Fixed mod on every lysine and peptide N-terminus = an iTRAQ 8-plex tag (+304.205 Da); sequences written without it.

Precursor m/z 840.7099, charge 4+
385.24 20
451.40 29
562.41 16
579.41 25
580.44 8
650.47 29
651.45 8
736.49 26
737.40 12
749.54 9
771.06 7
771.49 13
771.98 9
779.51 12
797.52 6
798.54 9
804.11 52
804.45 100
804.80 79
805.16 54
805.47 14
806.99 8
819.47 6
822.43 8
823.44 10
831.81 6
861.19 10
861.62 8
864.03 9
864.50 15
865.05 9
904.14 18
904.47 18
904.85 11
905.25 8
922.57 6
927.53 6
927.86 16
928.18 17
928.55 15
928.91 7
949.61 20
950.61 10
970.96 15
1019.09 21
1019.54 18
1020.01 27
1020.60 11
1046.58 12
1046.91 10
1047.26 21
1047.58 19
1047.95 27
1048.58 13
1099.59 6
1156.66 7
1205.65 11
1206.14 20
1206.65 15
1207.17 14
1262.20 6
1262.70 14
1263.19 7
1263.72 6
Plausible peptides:
  N(+0.98)GFIQSLKDDPSQSANVLGEAQK - favoured, 80%
  NGFIQ(+0.98)SLKDDPSQSANVLGEAQK - outside chance, 15%
The peaks do not settle the modification site.
Protein: Immunoglobulin G-binding protein A (spa, P38507)
Location: 62-84
Species: Staphylococcus aureus
Neutral mass: 3358.810 Da
Peak assignments, taking the likeliest candidate:
385.24 20 n/a
451.40 29 y1
562.41 16 y2-NH3
579.41 25 y2
580.44 8 y2 13C
650.47 29 y3
651.45 8 y3 13C
736.49 26 n/a
737.40 12 n/a
749.54 9 b8^2
771.06 7 n/a
771.49 13 n/a
771.98 9 n/a
779.51 12 y4
797.52 6 n/a
798.54 9 n/a
804.11 52 n/a
804.45 100 n/a
804.80 79 n/a
805.16 54 n/a
805.47 14 n/a
806.99 8 b9^2
819.47 6 y5-NH3
822.43 8 n/a
823.44 10 n/a
831.81 6 n/a
861.19 10 n/a
861.62 8 n/a
864.03 9 n/a
864.50 15 b10^2
865.05 9 n/a
904.14 18 b11-H2O^2
904.47 18 n/a
904.85 11 n/a
905.25 8 n/a
922.57 6 n/a
927.53 6 n/a
927.86 16 n/a
928.18 17 n/a
928.55 15 n/a
928.91 7 n/a
949.61 20 y6
950.61 10 y6 13C
970.96 15 n/a
1019.09 21 n/a
1019.54 18 n/a
1020.01 27 n/a
1020.60 11 n/a
1046.58 12 n/a
1046.91 10 n/a
1047.26 21 n/a
1047.58 19 b7-H2O
1047.95 27 n/a
1048.58 13 n/a
1099.59 6 b15^2
1156.66 7 b16^2
1205.65 11 n/a
1206.14 20 b17^2
1206.65 15 n/a
1207.17 14 n/a
1262.20 6 n/a
1262.70 14 b18^2
1263.19 7 n/a
1263.72 6 n/a

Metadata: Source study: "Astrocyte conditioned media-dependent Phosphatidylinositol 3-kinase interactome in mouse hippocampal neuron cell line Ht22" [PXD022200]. Sample species: Mus musculus. Experimental condition: strain: Ht22; material: cells; extract: PI3K p85 immunoprecipitate; mixed channels: astrocyte conditioned media x3, cell-free media x3, blocking-peptide negative control. Digestion of the proteins employed trypsin. Acquisition details: instrument Orbitrap Fusion, fragmentation CID. Fragment tolerance: 0.5 m/z.